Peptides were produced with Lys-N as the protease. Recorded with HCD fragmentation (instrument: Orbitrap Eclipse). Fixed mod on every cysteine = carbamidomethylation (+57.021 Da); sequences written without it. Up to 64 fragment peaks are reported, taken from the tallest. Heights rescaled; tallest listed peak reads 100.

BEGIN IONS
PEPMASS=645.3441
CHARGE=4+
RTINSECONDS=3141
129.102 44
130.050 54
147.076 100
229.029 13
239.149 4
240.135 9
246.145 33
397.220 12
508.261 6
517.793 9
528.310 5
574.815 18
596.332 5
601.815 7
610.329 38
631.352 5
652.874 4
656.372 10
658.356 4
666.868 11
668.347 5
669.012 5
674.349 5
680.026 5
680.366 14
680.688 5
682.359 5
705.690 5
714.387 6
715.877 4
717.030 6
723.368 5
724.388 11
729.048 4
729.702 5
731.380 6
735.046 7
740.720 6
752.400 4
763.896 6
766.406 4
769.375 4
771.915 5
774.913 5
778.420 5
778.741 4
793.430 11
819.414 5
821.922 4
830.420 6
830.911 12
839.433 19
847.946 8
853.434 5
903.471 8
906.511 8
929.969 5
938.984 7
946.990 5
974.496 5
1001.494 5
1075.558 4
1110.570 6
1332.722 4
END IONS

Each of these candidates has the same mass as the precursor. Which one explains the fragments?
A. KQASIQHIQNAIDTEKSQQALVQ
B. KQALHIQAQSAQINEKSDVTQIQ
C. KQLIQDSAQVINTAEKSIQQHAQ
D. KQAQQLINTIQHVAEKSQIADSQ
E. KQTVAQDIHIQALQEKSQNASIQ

A.

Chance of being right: 0.99
Fragment annotation:
- y1, 147.08
- y1-NH3, 130.05
- b11^2, 610.33
- y2, 246.15
- b15^2, 839.43
- b10^2, 574.82
- y12^2, 680.37
- b15-NH3^2, 830.91
- b7^2, 397.22
- b7, 793.43
- b12^2, 666.87
- b13^2, 724.39
- b6, 656.37
- b9^2, 517.79
- b2-NH3, 240.14
- b16^2, 903.47
- b8, 906.51
- b11-NH3^2, 601.82
- b15-H2O^2, 830.42
- b20^2, 1110.57
- y14-H2O^2, 763.90
- b20^3, 740.72
- b19^3, 717.03
- b14^2, 774.91
- b18^3, 674.35
- b21^3, 778.42
- b17^2, 946.99
- b5, 528.31
- b14-NH3^2, 766.41
- b12, 1332.72
- b2-H2O, 239.15
- y13^2, 715.88
- b12-NH3^2, 658.36